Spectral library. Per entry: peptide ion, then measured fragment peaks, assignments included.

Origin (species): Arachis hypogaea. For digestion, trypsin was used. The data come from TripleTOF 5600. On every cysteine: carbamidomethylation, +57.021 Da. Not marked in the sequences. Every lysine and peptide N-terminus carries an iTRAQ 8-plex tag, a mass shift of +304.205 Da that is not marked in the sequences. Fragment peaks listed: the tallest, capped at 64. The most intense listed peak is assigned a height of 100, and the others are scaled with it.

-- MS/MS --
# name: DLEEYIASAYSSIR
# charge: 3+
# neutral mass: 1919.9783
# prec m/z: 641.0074
m/z,RelativeIntensity,assignment
102.051,4,
136.071,75,
143.100,4,
145.100,3,
159.072,4,
173.124,4,
175.115,11,
201.117,3,
201.179,5,
207.108,4,
212.102,4,
219.191,5,
249.155,4,
254.152,3,
259.092,6,internal EE
271.174,5,y2-NH3
305.208,4,
358.212,4,y3-NH3
375.232,5,y3
383.169,4,
419.234,4,
420.239,36,b1
451.325,3,
462.268,14,y4
477.742,3,
505.323,3,a2
533.321,20,b2
625.338,33,y5
625.360,9,
634.374,4,a3
634.394,4,
637.331,5,
662.358,17,b3
662.379,30,
696.359,7,y6
696.384,19,
750.396,4,
750.425,5,
763.408,4,a4
763.433,8,
765.399,3,y7-H2O
783.415,55,y7
784.399,6,
784.431,7,
790.411,3,
791.424,100,b4
792.397,4,
792.448,6,
836.425,3,y8-H2O
836.451,6,
854.456,66,
855.442,10,
926.465,6,
926.502,9,
934.535,3,
949.517,3,y9-H2O
954.491,64,b5
954.534,6,
955.466,8,
955.508,12,
967.499,4,
967.545,14,
1067.552,4,b6
1067.580,7,
Reliability: 0.99